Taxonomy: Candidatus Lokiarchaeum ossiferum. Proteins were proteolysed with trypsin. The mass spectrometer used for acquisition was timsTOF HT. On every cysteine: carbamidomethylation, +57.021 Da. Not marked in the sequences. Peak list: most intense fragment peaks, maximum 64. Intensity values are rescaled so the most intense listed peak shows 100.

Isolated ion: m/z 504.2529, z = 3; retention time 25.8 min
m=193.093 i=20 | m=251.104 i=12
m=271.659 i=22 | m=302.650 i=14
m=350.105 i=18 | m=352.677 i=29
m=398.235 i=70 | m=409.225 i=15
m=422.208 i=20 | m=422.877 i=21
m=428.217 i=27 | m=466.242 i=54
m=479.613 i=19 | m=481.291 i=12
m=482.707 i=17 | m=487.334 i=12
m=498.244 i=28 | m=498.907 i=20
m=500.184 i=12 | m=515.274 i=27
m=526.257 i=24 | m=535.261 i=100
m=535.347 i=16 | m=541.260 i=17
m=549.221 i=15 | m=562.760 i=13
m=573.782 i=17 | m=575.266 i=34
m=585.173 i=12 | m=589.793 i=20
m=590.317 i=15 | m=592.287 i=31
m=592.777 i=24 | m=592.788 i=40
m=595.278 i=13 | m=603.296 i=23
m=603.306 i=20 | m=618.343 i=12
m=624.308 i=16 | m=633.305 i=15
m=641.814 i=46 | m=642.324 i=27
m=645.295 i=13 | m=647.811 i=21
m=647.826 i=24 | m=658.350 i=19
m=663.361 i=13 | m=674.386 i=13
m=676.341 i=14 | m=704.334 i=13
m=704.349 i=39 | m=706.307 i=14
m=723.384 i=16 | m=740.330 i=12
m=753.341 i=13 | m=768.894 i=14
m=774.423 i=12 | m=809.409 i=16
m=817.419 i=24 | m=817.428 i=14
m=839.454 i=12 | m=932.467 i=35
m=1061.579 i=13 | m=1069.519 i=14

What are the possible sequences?
DIVNHDITHQYR 99%

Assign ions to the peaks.
352.677 (y5++) | 409.225 (y6++) | 428.217 (y10+++) | 466.242 (y3+) | 498.244 (p-H2O+++) | 526.257 (y8-H2O++) | 535.261 (y8++) | 592.287 (y9++) | 592.788 (y9++ 13C) | 603.296 (y4+) | 633.305 (y10-NH3++) | 641.814 (y10++) | 704.349 (y5+) | 817.428 (y6+) | 932.467 (y7+) | 1069.519 (y8+)